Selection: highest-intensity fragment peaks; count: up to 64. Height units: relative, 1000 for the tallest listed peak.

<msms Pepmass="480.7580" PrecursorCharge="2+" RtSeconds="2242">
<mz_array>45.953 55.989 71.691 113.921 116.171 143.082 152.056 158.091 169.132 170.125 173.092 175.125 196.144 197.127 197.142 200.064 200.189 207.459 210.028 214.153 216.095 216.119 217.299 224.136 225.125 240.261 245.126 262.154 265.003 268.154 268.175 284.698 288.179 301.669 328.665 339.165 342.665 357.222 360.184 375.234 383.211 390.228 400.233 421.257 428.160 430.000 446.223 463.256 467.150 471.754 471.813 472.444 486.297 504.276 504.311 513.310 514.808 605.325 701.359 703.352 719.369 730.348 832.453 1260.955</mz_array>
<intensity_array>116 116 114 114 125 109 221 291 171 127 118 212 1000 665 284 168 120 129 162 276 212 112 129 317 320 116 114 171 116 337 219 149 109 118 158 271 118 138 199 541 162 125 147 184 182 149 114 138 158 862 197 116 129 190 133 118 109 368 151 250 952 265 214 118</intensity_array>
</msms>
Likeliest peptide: QLNTELSR
P(correct): 0.99
Molecular formula: C39H69N13O15
Calculated monoisotopic mass: 959.5036 Da
Error: -2.2 ppm
Explained intensity: 38%
Source protein: Uncharacterized protein (CHLRE_06g259100v5, A0A2K3DMK6)
Residues: 874-881
Measured neutral mass: 959.501 Da
Ion assignments: [(158.09, "y1-NH3"), (214.15, "a2"), (224.14, "b2-H2O"), (225.13, "b2-NH3"), (245.13, "y2-NH3"), (262.15, "y2"), (339.17, "b3-NH3"), (357.22, "y3-H2O"), (360.18, "y6²⁺"), (375.23, "y3"), (471.75, "precursor-H2O²⁺"), (504.28, "y4"), (605.33, "y5"), (701.36, "y6-H2O"), (719.37, "y6"), (832.45, "y7")]

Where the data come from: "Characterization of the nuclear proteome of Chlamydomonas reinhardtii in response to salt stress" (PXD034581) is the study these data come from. Species sampled: Chlamydomonas reinhardtii. Nuclei isolated and nuclear proteins extracted (CelLytic PN kit); DTT reduction, iodoacetamide alkylation, trypsin digestion, C18 STAGE-tip desalting; nanoLC (Acquity, BEH130 C18, 85 min gradient) with CaptiveSpray on a Q-TOF maXis 3G, LC-MS/MS. The sample: strain: CC-503 cw92 mt+; material: cells; extract: nuclear proteins; medium: TAP medium; time: 24 h. Cleaved with trypsin. The peptides were measured on maXis.